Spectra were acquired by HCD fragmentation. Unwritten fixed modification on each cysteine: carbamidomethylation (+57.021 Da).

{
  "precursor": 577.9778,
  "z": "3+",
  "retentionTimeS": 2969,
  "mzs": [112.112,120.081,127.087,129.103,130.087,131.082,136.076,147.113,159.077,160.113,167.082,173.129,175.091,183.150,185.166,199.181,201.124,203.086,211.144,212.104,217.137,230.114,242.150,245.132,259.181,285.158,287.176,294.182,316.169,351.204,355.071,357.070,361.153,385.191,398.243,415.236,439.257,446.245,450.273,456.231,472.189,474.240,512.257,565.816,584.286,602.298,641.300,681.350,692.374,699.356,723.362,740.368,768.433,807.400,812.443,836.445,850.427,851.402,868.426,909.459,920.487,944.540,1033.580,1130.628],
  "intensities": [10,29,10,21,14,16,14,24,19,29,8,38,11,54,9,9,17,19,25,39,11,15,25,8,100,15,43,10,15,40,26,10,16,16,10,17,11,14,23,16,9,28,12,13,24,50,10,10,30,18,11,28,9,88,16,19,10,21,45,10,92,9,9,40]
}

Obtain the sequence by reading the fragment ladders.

The precursor appears at m/z 577.9778 with charge 3+; its neutral mass is 1730.912 Da.

y series, reading in from the C-terminus, initial value water plus a proton (19.018):
y1 147.113: +128.095 = K
y2 294.182: +147.069 = F
y3 351.204: +57.022 = G
y4 450.273: +99.069 = V
y6 692.374: +242.101 = possibly N + Q
y7 807.400: +115.026 = D
y8 920.487: +113.087 = L/I
y9 1033.580: +113.093 = L/I
y10 1130.628: +97.048 = P
Intact peptide (MH+) less the final y ion: 601.29 = an unresolved gap

b series, read from the N-terminus, starting from a proton (1.007):
b2 159.077: +158.070 = possibly A + S, or G + T
b3 230.114: +71.037 = A
b4 361.153: +131.039 = M
b5 474.240: +113.087 = L/I
b6 602.298: +128.058 = Q
b7 699.356: +97.058 = P
b8 812.443: +113.087 = L/I

The steps fix <gap 158.070>AMLQPLLD<gap 242.101>VGFK, where a mass stands for residues that they leave open. Each L may be isoleucine.

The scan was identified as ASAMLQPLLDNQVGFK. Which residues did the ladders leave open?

The gap of 158.070 is AS, calculated 158.069.
The gap of 242.101 is NQ, calculated 242.102.
Whole peptide: calculated 1730.903 Da, measured 1730.912.

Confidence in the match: 99%
Peak assignments: y8 (920.487), y7 (807.400), internal PL-CO (183.150), b6 (602.298), y3 (351.204), y10 (1130.628), b3-H2O (212.104), y6 (692.374), imm F (120.081), b5 (474.240), internal LQ (242.150), internal PL (211.144), y1 (147.113), b6-H2O (584.286), y4 (450.273), y1-H2O (129.103), b2 (159.077), internal AM (203.086), b7 (699.356), a2 (131.082), b8 (812.443), b4 (361.153), b5-H2O (456.231), internal QVG (285.158), internal AML (316.169), b3 (230.114), y1-NH3 (130.087), a5 (446.245), y10²⁺ (565.816), internal ML-CO (217.137), internal PLLD (439.257), internal AM-CO (175.091), y2 (294.182), y9 (1033.580), internal ML (245.132)